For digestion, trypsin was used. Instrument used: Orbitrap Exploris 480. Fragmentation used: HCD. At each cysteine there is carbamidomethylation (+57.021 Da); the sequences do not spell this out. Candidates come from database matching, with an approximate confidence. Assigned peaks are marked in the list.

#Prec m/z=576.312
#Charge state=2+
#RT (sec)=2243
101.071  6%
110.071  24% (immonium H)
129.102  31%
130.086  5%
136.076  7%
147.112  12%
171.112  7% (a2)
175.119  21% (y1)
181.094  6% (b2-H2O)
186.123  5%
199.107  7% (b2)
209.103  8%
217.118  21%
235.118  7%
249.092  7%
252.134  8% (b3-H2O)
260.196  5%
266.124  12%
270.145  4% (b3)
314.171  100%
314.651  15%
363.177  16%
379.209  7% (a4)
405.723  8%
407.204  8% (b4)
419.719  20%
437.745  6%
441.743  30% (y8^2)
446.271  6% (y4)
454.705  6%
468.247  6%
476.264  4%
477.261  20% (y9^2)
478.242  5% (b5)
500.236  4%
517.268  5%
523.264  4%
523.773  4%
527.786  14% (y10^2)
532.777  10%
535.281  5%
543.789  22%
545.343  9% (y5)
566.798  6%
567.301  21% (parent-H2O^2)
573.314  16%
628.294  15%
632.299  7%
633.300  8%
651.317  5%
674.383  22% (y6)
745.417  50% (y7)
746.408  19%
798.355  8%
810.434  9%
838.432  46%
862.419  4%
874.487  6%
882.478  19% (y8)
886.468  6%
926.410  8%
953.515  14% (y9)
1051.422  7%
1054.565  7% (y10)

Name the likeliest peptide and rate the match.
PTAHAEVSAIR (secure, 99%)